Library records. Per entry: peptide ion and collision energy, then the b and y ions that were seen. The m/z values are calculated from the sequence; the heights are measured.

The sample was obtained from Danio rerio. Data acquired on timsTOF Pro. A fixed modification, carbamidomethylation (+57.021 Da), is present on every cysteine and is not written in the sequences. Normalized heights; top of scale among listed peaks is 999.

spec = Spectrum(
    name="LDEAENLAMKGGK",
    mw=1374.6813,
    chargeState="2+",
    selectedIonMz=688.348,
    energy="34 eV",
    Mz=[229.118, 261.156, 358.161, 389.251, 429.198, 520.291, 558.241, 591.328, 672.284, 704.412, 785.368, 818.455, 856.405, 947.498, 987.445, 1018.535, 1147.578],
    rel=[405, 675, 450, 720, 603, 999, 504, 387, 432, 297, 585, 522, 225, 342, 198, 342, 378],
    annotation=["b(2)", "y(3)", "b(3)", "y(4)", "b(4)", "y(5)", "b(5)", "y(6)", "b(6)", "y(7)", "b(7)", "y(8)", "b(8)", "y(9)", "b(9)", "y(10)", "y(11)"]
)

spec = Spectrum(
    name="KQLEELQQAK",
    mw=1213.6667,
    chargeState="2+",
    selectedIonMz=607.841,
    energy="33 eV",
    Mz=[257.161, 346.208, 370.245, 474.267, 587.351, 628.330, 716.394, 741.414, 845.436, 869.473, 958.520, 997.531, 1068.568, 1086.579],
    rel=[275, 418, 235, 999, 347, 540, 133, 398, 357, 235, 377, 479, 265, 245],
    annotation=["b(2)", "y(3)", "b(3)", "y(4)", "y(5)", "b(5)", "y(6)", "b(6)", "y(7)", "b(7)", "y(8)", "b(8)", "b(9)", "y(9)"]
)

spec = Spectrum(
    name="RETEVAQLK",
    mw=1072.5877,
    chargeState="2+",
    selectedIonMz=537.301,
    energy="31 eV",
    Mz=[260.197, 286.151, 387.199, 388.255, 459.293, 516.241, 558.361, 615.310, 686.347, 687.404, 814.405, 927.489],
    rel=[218, 339, 104, 289, 448, 770, 158, 999, 813, 115, 775, 295],
    annotation=["y(2)", "b(2)", "b(3)", "y(3)", "y(4)", "b(4)", "y(5)", "b(5)", "b(6)", "y(6)", "b(7)", "b(8)"]
)

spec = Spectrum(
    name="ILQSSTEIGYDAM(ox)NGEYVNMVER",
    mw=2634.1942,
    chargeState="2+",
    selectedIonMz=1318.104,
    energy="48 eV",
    Mz=[227.175, 304.162, 355.234, 403.230, 442.266, 529.298, 534.270, 630.346, 648.313, 747.382, 759.388, 872.472, 910.445, 929.494, 1092.557, 1096.509, 1207.584, 1210.552, 1278.621, 1425.657, 1428.625, 1543.652],
    rel=[500, 999, 679, 923, 650, 226, 358, 726, 462, 641, 415, 990, 368, 207, 528, 85, 302, 311, 85, 254, 358, 85],
    annotation=["b(2)", "y(2)", "b(3)", "y(3)", "b(4)", "b(5)", "y(4)", "b(6)", "y(5)", "y(6)", "b(7)", "b(8)", "y(7)", "b(9)", "b(10)", "y(9)", "b(11)", "y(10)", "b(12)", "b(13)", "y(12)", "y(13)"]
)

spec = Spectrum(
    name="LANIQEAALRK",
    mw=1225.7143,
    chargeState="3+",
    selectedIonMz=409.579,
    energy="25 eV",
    Mz=[244.171, 279.690, 299.171, 303.214, 408.240, 412.255, 416.298, 464.782, 487.335, 521.804, 540.314, 557.322, 558.372, 669.357, 687.415, 740.394, 815.473, 928.557],
    rel=[206, 211, 237, 94, 300, 363, 309, 350, 999, 340, 90, 331, 919, 40, 829, 107, 350, 197],
    annotation=["y(4) 2+", "y(5) 2+", "b(3)", "y(2)", "y(7) 2+", "b(4)", "y(3)", "y(8) 2+", "y(4)", "y(9) 2+", "b(5)", "y(10) 2+", "y(5)", "b(6)", "y(6)", "b(7)", "y(7)", "y(8)"]
)

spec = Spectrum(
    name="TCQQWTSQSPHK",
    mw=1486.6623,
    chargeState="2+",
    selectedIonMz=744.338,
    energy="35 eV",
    Mz=[262.086, 284.172, 381.224, 390.144, 468.257, 518.203, 596.315, 683.347, 704.282, 784.395, 805.330, 970.474, 1098.533, 1107.452, 1226.591, 1341.564],
    rel=[412, 428, 571, 999, 904, 888, 412, 555, 143, 951, 365, 555, 143, 698, 143, 143],
    annotation=["b(2)", "y(2)", "y(3)", "b(3)", "y(4)", "b(4)", "y(5)", "y(6)", "b(5)", "y(7)", "b(6)", "y(8)", "y(9)", "b(9)", "y(10)", "b(11)"]
)

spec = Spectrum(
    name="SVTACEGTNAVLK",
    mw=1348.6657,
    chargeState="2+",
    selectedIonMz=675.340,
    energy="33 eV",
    Mz=[260.197, 288.155, 359.193, 359.265, 430.302, 519.223, 544.345, 645.393, 648.266, 702.414, 705.287, 806.335, 831.457, 991.415, 991.488, 1062.525, 1163.573],
    rel=[496, 410, 216, 410, 180, 676, 323, 338, 481, 618, 381, 273, 999, 187, 826, 137, 137],
    annotation=["y(2)", "b(3)", "b(4)", "y(3)", "y(4)", "b(5)", "y(5)", "y(6)", "b(6)", "y(7)", "b(7)", "b(8)", "y(8)", "b(10)", "y(9)", "y(10)", "y(11)"]
)

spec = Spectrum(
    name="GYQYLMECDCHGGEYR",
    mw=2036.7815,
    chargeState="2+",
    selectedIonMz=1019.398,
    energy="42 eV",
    Mz=[338.182, 349.151, 467.225, 512.214, 524.246, 581.268, 625.298, 718.327, 756.339, 878.357, 885.381, 993.384, 1153.415, 1282.458, 1413.498, 1526.582],
    rel=[485, 999, 365, 597, 343, 447, 157, 149, 149, 611, 320, 231, 171, 89, 194, 97],
    annotation=["y(2)", "b(3)", "y(3)", "b(4)", "y(4)", "y(5)", "b(5)", "y(6)", "b(6)", "y(7)", "b(7)", "y(8)", "y(9)", "y(10)", "y(11)", "y(12)"]
)

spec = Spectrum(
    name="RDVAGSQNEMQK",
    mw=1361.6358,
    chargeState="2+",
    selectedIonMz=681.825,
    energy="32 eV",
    Mz=[371.204, 406.212, 442.241, 499.262, 535.254, 586.294, 649.297, 714.353, 777.356, 828.396, 957.438, 992.447, 1088.479, 1091.515, 1216.537],
    rel=[153, 999, 870, 364, 599, 118, 294, 376, 411, 388, 329, 259, 247, 223, 294],
    annotation=["b(3)", "y(3)", "b(4)", "b(5)", "y(4)", "b(6)", "y(5)", "b(7)", "y(6)", "b(8)", "b(9)", "y(9)", "b(10)", "y(10)", "b(11)"]
)

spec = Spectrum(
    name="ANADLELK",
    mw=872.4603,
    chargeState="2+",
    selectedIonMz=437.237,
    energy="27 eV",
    Mz=[186.087, 257.124, 260.197, 372.151, 389.239, 485.235, 502.324, 614.278, 617.350, 688.388, 727.362, 802.430],
    rel=[37, 17, 318, 89, 290, 65, 999, 27, 592, 996, 42, 352],
    annotation=["b(2)", "b(3)", "y(2)", "b(4)", "y(3)", "b(5)", "y(4)", "b(6)", "y(5)", "y(6)", "b(7)", "y(7)"]
)